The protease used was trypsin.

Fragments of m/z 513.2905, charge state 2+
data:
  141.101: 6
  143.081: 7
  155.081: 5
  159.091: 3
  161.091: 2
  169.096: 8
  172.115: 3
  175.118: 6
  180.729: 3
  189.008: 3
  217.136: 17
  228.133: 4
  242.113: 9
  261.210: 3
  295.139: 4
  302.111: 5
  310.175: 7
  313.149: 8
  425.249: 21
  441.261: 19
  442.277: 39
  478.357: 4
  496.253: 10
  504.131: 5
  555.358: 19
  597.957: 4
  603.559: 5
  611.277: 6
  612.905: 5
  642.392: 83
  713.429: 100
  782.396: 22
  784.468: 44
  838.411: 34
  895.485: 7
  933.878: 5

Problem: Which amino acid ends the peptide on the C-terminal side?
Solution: R = arginine.

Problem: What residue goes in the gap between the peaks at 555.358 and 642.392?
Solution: The gap comes to 87.034. The residue that fits is serine (S), residue mass 87.032.

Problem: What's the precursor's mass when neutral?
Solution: (m/z − 1.00728) × 2 = 1024.566 Da.

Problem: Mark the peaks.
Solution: 175.118: y1+ +R; 442.277: y4+ +PGL; 555.358: y5+ +L; 642.392: y6+ +S; 713.429: y7+ +A; 784.468: y8+ +A; 441.261: y9++ +P; 242.113: b3+ +SGP; 313.149: b4+ +A; 425.249: y4-NH3+; 295.139: b4-H2O+; 141.101: int. PA-CO; 143.081: int. AA; 155.081: int. GP; 169.096: int. PA

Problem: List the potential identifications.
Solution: SGPAASLPGLR
Estimated confidence: 0.99

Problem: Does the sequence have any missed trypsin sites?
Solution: Missed cleavages: none.

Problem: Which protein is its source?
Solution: Cleavage and polyadenylation specificity factor subunit 1 (CPSF160, Q9FGR0), residues 444 to 454; it is shared, with other genes numbering 3.